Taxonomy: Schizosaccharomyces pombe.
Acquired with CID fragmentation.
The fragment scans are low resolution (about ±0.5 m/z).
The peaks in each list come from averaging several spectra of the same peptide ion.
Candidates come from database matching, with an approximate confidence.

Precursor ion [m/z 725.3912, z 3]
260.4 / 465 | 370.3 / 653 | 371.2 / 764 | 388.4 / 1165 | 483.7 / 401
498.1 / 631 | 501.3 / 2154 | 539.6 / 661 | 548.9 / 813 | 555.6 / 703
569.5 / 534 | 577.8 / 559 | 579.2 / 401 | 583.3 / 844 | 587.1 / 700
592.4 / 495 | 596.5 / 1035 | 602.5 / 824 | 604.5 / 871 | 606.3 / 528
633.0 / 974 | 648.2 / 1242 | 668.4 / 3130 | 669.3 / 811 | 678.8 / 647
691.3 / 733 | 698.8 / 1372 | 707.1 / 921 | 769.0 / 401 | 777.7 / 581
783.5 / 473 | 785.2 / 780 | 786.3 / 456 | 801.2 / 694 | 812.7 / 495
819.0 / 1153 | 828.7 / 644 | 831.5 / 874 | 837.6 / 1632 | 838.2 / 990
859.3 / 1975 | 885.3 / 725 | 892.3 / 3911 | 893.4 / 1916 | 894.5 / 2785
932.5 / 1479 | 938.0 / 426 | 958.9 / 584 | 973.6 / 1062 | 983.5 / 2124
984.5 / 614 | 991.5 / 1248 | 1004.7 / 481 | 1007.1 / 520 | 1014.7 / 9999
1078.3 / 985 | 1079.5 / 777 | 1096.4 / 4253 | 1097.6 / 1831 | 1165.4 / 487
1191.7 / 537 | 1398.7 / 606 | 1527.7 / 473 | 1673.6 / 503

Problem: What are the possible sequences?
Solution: LADPSAIDSIISVDEFLQIK (prob. 99%)

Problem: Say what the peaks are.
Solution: 388.4 y3, 501.3 y4, 648.2 y5, 892.3 y7, 991.5 y8, 1078.3 y9, 1191.7 y10, 596.5 y10²⁺, 938.0 y17²⁺, 668.4 b7, 783.5 b8, 983.5 b10, 1096.4 b11, 548.9 b11²⁺, 592.4 b12²⁺, 1673.6 b16, 837.6 b16²⁺, 1014.7 b19²⁺, 370.3 y3-H2O, 371.2 y3-NH3, 973.6 y8-H2O, 583.3 b12-H2O²⁺, 633.0 b13-H2O²⁺, 669.3 b7+i, 893.4 y7+i, 984.5 b10+i, 1079.5 y9+i, 1097.6 b11+i

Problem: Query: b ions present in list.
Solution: b7, b8, b10, b11, b12, b16 and b19.